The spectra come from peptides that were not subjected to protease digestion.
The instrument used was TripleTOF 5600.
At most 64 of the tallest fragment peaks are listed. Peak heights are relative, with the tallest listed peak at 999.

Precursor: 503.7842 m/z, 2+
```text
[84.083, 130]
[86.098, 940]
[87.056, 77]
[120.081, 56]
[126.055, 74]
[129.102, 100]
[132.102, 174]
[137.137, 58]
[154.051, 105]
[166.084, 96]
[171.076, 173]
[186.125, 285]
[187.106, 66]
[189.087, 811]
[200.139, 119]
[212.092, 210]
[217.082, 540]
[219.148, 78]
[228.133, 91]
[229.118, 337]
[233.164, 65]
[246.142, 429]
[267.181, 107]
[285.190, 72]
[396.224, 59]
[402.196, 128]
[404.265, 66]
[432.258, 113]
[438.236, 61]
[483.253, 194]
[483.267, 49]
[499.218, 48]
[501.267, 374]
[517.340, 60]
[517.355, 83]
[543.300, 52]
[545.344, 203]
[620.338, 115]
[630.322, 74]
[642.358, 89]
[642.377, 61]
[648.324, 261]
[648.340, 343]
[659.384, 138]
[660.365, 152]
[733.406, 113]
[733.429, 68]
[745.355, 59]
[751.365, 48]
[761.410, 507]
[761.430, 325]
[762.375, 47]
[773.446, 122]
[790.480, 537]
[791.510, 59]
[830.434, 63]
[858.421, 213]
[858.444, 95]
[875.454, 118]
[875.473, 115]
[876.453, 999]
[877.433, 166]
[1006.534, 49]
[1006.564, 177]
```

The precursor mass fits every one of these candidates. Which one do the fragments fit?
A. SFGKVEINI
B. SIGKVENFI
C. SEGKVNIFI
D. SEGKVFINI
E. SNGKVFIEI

D fits best. Per candidate, the matched b and y ions number 6 for A, 3 for B, 7 for C, 10 for D and 3 for E.

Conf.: 0.99
Assignments: L/I immonium = 86.098 | N immonium = 87.056 | F immonium = 120.081 | y1 = 132.102 | GK internal = 186.125 | a2 = 189.087 | b2 = 217.082 | y2-18 = 228.133 | y2-17 = 229.118 | y2 = 246.142 | GKV internal = 285.190 | b4 = 402.196 | GKVF internal = 432.258 | b8^2+ = 438.236 | b5-18 = 483.253 | b5 = 501.267 | a6 = 620.338 | b6-18 = 630.322 | b6 = 648.340 | b7 = 761.410 | y7-17 = 773.446 | y7 = 790.480 | b8-17 = 858.444 | b8 = 875.454